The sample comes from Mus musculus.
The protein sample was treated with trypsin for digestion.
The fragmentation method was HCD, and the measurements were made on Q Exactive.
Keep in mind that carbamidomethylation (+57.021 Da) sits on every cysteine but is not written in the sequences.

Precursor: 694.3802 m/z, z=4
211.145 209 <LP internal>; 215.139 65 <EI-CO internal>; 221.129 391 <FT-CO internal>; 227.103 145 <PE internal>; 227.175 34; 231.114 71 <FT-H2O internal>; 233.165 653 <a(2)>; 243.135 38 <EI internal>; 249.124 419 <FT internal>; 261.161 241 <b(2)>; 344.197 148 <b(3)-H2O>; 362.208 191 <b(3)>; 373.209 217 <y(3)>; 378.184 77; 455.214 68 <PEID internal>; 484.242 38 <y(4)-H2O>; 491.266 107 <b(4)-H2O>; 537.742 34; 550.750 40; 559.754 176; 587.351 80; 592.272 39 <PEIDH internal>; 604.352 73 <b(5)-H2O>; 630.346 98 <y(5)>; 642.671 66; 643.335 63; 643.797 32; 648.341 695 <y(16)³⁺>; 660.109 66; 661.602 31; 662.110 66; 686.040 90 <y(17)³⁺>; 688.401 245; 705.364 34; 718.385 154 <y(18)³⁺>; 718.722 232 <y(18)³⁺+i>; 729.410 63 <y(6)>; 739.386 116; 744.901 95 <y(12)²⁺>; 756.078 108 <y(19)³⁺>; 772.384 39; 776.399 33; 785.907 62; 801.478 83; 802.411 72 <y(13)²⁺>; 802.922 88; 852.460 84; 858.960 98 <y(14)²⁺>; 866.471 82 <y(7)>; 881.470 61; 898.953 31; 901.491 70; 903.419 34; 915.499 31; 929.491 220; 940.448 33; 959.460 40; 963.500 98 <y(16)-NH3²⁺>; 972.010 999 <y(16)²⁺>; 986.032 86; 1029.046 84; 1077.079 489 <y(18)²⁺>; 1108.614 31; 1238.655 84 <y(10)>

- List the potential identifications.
  LFTFLPLPEIDHIMQLHVKEPEK [0.99]